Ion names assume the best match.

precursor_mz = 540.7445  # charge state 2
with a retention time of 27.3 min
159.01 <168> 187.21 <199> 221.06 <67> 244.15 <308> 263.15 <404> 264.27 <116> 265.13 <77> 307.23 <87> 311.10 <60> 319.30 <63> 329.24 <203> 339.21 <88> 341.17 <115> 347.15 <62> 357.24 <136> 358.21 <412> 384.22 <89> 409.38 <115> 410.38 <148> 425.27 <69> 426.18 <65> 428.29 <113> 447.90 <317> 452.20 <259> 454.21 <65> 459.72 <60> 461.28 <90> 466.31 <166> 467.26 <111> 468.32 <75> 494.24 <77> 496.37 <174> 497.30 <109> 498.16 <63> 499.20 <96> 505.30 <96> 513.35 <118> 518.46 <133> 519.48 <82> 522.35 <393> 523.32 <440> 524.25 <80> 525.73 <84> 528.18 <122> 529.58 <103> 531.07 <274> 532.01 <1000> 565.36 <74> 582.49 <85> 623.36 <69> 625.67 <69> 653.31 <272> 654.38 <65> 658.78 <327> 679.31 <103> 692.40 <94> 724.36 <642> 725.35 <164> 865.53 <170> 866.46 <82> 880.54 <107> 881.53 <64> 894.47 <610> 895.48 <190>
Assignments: b2+ = 187.21; b3+ = 244.15; y2+ = 307.23; a4+ = 329.24; b4-H2O+ = 339.21; b4+ = 357.24; b5-H2O+ or y7-H2O++ = 410.38; b5+ = 428.29; y8++ = 447.90; y3+ = 467.26; precursor-H2O++ = 532.01; y5+ = 653.31; y5+ iso1 = 654.38; y6+ = 724.36; y6+ iso1 = 725.35; y8+ = 894.47; y8+ iso1 = 895.48
Rank 1: SVGLADAC(cam)C(cam)K (99%)
Precursor error: +0.4 ppm
Share of listed intensity explained: 43%
Bonds covered: 6 of 9
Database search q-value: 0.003
From protein: Insulin-like domain-containing protein (GIV32, Q5GAI4)
Residues: 53-62
Species: Grouper iridovirus
Stretches of unproven order: S1-V2, D6-A7, C9-K10

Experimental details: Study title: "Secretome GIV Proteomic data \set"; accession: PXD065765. The sample was taken from Grouper iridovirus. Three biological replicates of infected-cell supernatant were analysed; no uninfected control runs are included. Grouper kidney cells infected with GIV (MOI 0.1, 24 h); supernatant filtered through 0.1 µm, concentrated on 3 kDa centrifugal filters, trypsin digested; label-free LC-MS/MS on LTQ Orbitrap Velos. Experimental condition: strain: grouper kidney (GK) cell line; material: culture supernatant (secretome); treatment: Grouper iridovirus infection; dose: MOI 0.1; time: 24 hours post infection; extract: 0.1 µm filtered, 3 kDa concentrated supernatant proteins. The protease used was trypsin. Instrument = LTQ Orbitrap Velos; fragmentation = CID. MS2 resolution: low (0.5 m/z tolerance).